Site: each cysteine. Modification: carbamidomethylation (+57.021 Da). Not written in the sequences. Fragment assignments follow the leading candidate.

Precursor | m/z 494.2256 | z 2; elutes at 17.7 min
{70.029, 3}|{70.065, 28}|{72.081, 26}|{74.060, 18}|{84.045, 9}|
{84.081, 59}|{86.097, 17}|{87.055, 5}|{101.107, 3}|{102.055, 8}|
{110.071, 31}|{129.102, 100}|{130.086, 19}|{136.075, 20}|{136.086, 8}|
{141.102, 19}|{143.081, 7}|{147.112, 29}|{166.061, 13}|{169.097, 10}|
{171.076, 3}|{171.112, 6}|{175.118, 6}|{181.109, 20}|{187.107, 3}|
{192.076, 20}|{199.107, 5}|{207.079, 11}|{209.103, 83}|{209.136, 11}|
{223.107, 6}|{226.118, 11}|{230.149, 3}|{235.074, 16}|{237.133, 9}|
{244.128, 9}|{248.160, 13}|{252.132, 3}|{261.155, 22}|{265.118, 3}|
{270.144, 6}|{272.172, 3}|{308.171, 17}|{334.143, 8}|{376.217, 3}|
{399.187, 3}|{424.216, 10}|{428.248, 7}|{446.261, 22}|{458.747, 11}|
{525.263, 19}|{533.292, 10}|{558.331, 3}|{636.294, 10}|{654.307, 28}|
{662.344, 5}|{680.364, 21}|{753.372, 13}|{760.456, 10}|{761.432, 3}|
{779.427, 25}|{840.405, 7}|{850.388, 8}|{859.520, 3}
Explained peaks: y1+ at 147.112, y2+ at 261.155, y3+ at 424.216, y4+ at 525.263, y5+ at 654.307, y6+ at 753.372, y7+ at 840.405, b2+ at 235.074, b3+ at 334.143, y1-H2O+ at 129.102, y1-NH3+ at 130.086, y2-NH3+ at 244.128, y5-H2O+ at 636.294, b2-CH4SO+ at 171.076, b3-CH4SO+ at 270.144, b4-CH4SO+ at 399.187, a2+ at 207.079, imm. V at 72.081, imm. T at 74.060, imm. E-H2O at 84.045, imm. K-NH3 at 84.081, imm. N at 87.055, imm. K at 101.107, imm. E at 102.055, imm. Y at 136.075
Best candidate: M(+15.99)SVETYNK (0.99)
Monoisotopic mass: 986.4379 Da
Precursor error: -1.3 ppm
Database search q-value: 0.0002
Protein's organism: Mytilus edulis

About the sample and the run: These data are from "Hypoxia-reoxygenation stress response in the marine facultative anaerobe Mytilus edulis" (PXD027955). The sample is from Mytilus edulis. Protease for the digest: trypsin. Instrument used: Q Exactive.